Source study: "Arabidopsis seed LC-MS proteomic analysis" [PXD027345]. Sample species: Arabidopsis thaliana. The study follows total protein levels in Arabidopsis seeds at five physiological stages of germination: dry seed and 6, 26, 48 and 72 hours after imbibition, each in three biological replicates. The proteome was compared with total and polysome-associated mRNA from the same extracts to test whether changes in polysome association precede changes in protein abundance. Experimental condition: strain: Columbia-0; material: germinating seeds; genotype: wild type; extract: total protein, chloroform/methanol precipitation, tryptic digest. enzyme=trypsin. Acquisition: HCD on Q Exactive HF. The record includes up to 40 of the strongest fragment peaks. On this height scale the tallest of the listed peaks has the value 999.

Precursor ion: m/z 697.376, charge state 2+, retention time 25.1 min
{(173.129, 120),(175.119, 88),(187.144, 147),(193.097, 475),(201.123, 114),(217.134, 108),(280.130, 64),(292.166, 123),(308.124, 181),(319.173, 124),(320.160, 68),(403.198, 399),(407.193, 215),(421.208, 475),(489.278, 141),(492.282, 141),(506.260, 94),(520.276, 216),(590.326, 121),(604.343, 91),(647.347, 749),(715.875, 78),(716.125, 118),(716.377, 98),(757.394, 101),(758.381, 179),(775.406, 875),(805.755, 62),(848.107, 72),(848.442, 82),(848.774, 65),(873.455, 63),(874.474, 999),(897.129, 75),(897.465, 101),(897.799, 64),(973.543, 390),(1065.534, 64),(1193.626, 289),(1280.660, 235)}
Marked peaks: no assignments
Top hit: unassigned
Measured neutral mass: 1392.737 Da